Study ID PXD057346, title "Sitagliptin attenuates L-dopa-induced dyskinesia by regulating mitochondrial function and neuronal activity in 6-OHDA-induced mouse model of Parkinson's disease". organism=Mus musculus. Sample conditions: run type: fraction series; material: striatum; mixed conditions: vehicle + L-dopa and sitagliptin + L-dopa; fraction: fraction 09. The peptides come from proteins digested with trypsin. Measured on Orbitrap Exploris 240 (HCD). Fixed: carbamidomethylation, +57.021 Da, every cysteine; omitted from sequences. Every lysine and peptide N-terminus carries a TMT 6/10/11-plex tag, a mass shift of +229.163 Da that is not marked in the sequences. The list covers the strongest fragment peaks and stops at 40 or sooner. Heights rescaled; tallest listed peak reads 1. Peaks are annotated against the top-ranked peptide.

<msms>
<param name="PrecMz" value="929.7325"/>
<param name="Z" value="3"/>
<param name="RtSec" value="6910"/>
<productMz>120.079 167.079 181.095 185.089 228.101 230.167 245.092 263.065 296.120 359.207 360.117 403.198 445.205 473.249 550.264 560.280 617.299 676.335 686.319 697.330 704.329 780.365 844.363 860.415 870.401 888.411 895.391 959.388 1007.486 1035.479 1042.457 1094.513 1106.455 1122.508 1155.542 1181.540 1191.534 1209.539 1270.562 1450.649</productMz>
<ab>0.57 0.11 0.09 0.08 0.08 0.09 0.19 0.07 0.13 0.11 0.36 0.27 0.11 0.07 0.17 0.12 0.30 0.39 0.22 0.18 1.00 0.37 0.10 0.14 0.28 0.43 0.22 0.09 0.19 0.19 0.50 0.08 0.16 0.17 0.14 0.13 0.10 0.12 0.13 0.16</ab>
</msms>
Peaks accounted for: 403.198 = y5, 550.264 = y6 +F, 697.330 = y7 +F, 844.363 = y8 +M[Oxidation], 959.388 = y9 +D, 1106.455 = y10 +F, 359.207 = b1 +E, 473.249 = b3 +GG, 560.280 = b4 +S, 617.299 = b5 +G, 704.329 = b6 +S, 888.411 = b8 +PS, 1035.479 = b9 +F, 1122.508 = b10 +S, 1209.539 = b11 +S, 780.365 = y8-CH4SO, 895.391 = y9-CH4SO, 1042.457 = y10-CH4SO, 1155.542 = y11-CH4SO, 1270.562 = y12-CH4SO, 686.319 = b6-H2O, 870.401 = b8-H2O, 1191.534 = b11-H2O, 676.335 = a6, 860.415 = a8, 1007.486 = a9, 1094.513 = a10, 1181.540 = a11, 167.079 = internal SP-H2O, 185.089 = internal SP, 245.092 = internal PM[Oxidation], 263.065 = internal M[Oxidation]D, 360.117 = internal PM[Oxidation]D, 120.079 = imm(F), 230.167 = tag ion
Proposed sequence: EGGSGSPSFSSPM[Oxidation]DIFDM[Oxidation]FFGGGGR - 99%
Mods: oxidation on M13 and oxidation on M18
Molecular formula: C118[13C]4H176N29[15N]O41S2
Mass error: -14.3 ppm
Matched intensity: 93%
Backbone bonds with an ion: 15 of 24
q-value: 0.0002
Organism: Mus musculus
Order not fixed by the main ion series: P7-S8, P12-I15, G21-R25